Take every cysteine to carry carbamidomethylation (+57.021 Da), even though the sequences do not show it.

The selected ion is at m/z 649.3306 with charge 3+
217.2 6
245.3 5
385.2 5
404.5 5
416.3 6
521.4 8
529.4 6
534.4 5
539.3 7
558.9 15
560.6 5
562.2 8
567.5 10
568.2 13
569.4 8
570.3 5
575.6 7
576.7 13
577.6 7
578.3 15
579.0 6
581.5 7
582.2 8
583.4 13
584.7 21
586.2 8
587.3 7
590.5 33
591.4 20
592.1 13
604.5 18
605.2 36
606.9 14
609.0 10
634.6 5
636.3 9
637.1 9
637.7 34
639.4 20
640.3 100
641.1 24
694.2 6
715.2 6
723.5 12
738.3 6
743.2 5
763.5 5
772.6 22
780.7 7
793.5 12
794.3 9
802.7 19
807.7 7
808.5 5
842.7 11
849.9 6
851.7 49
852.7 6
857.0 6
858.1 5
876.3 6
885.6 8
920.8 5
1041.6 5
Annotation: 217.2 [a2]; 245.3 [b2]; 385.2 [b4-H2O]; 416.3 [y4]; 521.4 [b10 2+]; 568.2 [y16 3+ or b17-H3PO4 3+]; 604.5 [b12-H3PO4 2+]; 723.5 [y14-H3PO4 2+]; 772.6 [y14 2+]; 802.7 [y16-H3PO4 2+]; 849.9 [b16 2+]; 851.7 [y16 2+ or b17-H3PO4 2+]; 1041.6 [b10]
Interpretation: PFSAPKPQTSPS(+79.97)PKPATK
P(correct): 95%
PTMs: phosphorylation on S12; Formula: C85H137N22O28P; Theoretical neutral mass: 1944.9710 Da; Bonds covered: 5 of 17; From protein: Adenylyl cyclase-associated protein 1 (Cap1, P40124); Protein's organism: Mus musculus; Residues whose order the peaks leave open: P1-F2, S3-A4, P5-S10, P11-K14, P15-A16, T17-K18

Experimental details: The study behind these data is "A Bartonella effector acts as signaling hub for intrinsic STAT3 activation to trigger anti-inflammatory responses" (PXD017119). This one is from Mus musculus. Conditions of this sample: strain: JAWS II; extract: TiO2 phosphopeptide enrichment. Spectrometer: LTQ Orbitrap Elite. MS2 resolution: low (0.5 m/z tolerance).